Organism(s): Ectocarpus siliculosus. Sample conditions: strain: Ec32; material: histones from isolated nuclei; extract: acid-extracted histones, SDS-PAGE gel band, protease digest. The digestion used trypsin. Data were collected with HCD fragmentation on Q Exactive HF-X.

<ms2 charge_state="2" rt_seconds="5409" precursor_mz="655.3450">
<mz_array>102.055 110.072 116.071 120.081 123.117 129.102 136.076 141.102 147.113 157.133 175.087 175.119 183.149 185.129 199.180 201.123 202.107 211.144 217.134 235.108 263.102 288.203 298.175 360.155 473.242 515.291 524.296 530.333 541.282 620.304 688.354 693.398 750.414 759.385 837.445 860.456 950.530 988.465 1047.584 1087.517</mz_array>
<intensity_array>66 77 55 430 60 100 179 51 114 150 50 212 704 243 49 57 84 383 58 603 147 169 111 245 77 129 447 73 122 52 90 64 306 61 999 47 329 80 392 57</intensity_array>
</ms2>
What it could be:
  DFPLSGYLELR	0.99
Theoretical neutral mass: 1308.6714 Da | Mass error: +3.1 ppm | Share of listed intensity explained: 79% | Bonds covered: 8 of 10 | Protein match: NADH dehydrogenase subunit 9 (nad9, E6ZES7) | Measured neutral mass: 1308.675 Da | Order not fixed by the main ion series: D1-F2, L8-E9
Fragment assignments:
y1: 175.119
y2: 288.203
y4: 530.333
y5: 693.398
y6: 750.414
y7: 837.445
y8: 950.530
y9: 1047.584
y9^2: 524.296
b2: 263.102
b3: 360.155
b4: 473.242
y9-H2O^2: 515.291
a2: 235.108
int. PL-CO: 183.149
int. LS: 201.123
int. PL: 211.144
int. PLS: 298.175
E immonium: 102.055
F immonium: 120.081
Y immonium: 136.076